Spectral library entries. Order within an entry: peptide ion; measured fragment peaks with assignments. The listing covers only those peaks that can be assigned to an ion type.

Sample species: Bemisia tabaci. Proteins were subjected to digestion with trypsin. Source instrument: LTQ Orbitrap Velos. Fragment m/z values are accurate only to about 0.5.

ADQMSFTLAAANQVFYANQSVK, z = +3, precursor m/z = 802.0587
m/z = 478.93 | relInt = 96 | id = y8(2+)
m/z = 575.33 | relInt = 248 | id = y5
m/z = 646.41 | relInt = 284 | id = y6
m/z = 647.44 | relInt = 54 | id = y6 isotope
m/z = 649.53 | relInt = 108 | id = y11(2+)
m/z = 662.34 | relInt = 62 | id = b6-H2O
m/z = 675.46 | relInt = 187 | id = b13(2+)
m/z = 680.31 | relInt = 120 | id = b6
m/z = 685.03 | relInt = 201 | id = y12(2+)
m/z = 720.61 | relInt = 373 | id = y13(2+)
m/z = 725.03 | relInt = 317 | id = b14(2+)
m/z = 756.16 | relInt = 452 | id = y14(2+)
m/z = 763.39 | relInt = 60 | id = b7-H2O
m/z = 781.17 | relInt = 108 | id = b7
m/z = 809.45 | relInt = 280 | id = y7
m/z = 810.45 | relInt = 93 | id = y7 isotope
m/z = 863.09 | relInt = 248 | id = y16(2+)
m/z = 876.37 | relInt = 127 | id = b8-H2O
m/z = 880.09 | relInt = 114 | id = b16(2+)
m/z = 894.33 | relInt = 244 | id = b8
m/z = 895.36 | relInt = 64 | id = b8 isotope
m/z = 906.59 | relInt = 63 | id = b17-H2O(2+)
m/z = 915.62 | relInt = 135 | id = b17(2+)
m/z = 936.55 | relInt = 153 | id = y17(2+)
m/z = 947.37 | relInt = 138 | id = b9-H2O
m/z = 948.51 | relInt = 72 | id = b9-H2O isotope
m/z = 956.39 | relInt = 999 | id = y8
m/z = 957.38 | relInt = 345 | id = y8 isotope
m/z = 965.32 | relInt = 347 | id = b9
m/z = 966.37 | relInt = 89 | id = b9 isotope
m/z = 971.17 | relInt = 88 | id = y18-H2O(2+)
m/z = 980.50 | relInt = 146 | id = y18(2+)
m/z = 1018.39 | relInt = 68 | id = b10-H2O
m/z = 1036.44 | relInt = 393 | id = b10 or b19(2+)
m/z = 1046.01 | relInt = 63 | id = y19(2+)
m/z = 1055.41 | relInt = 236 | id = y9
m/z = 1056.45 | relInt = 92 | id = y9 isotope
m/z = 1080.06 | relInt = 117 | id = b20(2+)
m/z = 1107.37 | relInt = 176 | id = b11
m/z = 1108.40 | relInt = 81 | id = b11 isotope
m/z = 1120.68 | relInt = 201 | id = b21-H2O(2+)
m/z = 1129.57 | relInt = 171 | id = b21(2+)
m/z = 1349.43 | relInt = 71 | id = b13
m/z = 1448.50 | relInt = 66 | id = b14
Confidence in the match: confident

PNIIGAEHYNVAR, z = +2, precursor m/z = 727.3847
m/z = 212.09 | relInt = 85 | id = b2
m/z = 438.43 | relInt = 86 | id = b4
m/z = 459.37 | relInt = 102 | id = y4
m/z = 478.30 | relInt = 36 | id = b5-NH3
m/z = 508.67 | relInt = 46 | id = y9(2+)
m/z = 565.35 | relInt = 148 | id = y10(2+)
m/z = 622.13 | relInt = 468 | id = y5
m/z = 623.28 | relInt = 55 | id = y5 isotope
m/z = 669.95 | relInt = 261 | id = y12-H2O(2+)
m/z = 678.66 | relInt = 143 | id = y12(2+)
m/z = 695.37 | relInt = 111 | id = b7
m/z = 718.56 | relInt = 357 | id = precursor-H2O(2+)
m/z = 759.36 | relInt = 369 | id = y6
m/z = 760.39 | relInt = 123 | id = y6 isotope
m/z = 832.36 | relInt = 112 | id = b8
m/z = 888.36 | relInt = 268 | id = y7
m/z = 889.31 | relInt = 92 | id = y7 isotope
m/z = 959.31 | relInt = 209 | id = y8
m/z = 960.31 | relInt = 87 | id = y8 isotope
m/z = 978.37 | relInt = 68 | id = b9-NH3
m/z = 995.36 | relInt = 72 | id = b9
m/z = 1016.32 | relInt = 999 | id = y9
m/z = 1017.32 | relInt = 406 | id = y9 isotope
m/z = 1129.41 | relInt = 410 | id = y10
m/z = 1130.40 | relInt = 188 | id = y10 isotope
m/z = 1208.47 | relInt = 62 | id = b11
m/z = 1242.47 | relInt = 64 | id = y11
m/z = 1243.60 | relInt = 45 | id = y11 isotope
m/z = 1279.51 | relInt = 57 | id = b12
Confidence in the match: confident